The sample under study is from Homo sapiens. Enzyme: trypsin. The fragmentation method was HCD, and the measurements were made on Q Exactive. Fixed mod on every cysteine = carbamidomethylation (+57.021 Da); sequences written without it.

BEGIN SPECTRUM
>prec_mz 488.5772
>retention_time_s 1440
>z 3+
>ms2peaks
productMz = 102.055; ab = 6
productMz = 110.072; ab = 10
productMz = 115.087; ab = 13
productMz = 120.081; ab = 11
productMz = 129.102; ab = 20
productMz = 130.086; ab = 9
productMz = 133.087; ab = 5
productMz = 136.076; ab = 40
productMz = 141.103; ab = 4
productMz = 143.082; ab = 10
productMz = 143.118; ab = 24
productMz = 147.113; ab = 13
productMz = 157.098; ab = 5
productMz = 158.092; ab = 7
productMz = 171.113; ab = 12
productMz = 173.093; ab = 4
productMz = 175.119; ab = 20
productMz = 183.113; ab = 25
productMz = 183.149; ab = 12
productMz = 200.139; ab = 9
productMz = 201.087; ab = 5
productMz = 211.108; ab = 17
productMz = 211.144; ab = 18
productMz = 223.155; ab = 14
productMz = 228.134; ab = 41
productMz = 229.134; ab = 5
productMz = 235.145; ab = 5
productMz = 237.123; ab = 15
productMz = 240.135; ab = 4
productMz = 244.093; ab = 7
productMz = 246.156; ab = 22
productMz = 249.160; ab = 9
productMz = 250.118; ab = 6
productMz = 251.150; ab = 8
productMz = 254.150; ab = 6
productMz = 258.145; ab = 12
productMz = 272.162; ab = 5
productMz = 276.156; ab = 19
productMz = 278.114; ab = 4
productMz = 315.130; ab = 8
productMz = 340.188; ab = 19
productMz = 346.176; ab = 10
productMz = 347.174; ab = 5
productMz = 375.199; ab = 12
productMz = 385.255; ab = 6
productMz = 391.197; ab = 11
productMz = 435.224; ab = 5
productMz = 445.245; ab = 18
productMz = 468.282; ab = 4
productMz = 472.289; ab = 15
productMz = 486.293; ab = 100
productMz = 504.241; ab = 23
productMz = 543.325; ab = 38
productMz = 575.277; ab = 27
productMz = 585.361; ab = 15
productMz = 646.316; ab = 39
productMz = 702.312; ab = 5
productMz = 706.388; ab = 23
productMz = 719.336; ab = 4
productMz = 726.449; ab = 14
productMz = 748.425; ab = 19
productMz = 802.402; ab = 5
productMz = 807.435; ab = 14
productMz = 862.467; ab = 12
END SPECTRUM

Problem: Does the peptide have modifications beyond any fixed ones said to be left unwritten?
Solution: The answer is no.

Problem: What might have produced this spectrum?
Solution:
* YLNEAAGVAAEEAR, 99%

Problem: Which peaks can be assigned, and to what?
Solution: 102.06: Imm-E; 136.08: Imm-Y; 158.09: y1-NH3; 175.12: y1; 246.16: y2; 249.16: a2; 315.13: internal-NEA; 375.20: y3; 391.20: b3; 504.24: y4; 575.28: y5; 646.32: y6; 702.31: b7-NH3; 719.34: b7; 802.40: y8
Looks chimeric with: LNYVPLEK, charge 2, m/z 488.28; its peaks: 147.11: y1; 228.13: b2; 276.16: y2; 486.29: y4; 585.36: y5; 748.43: y6; 862.47: y7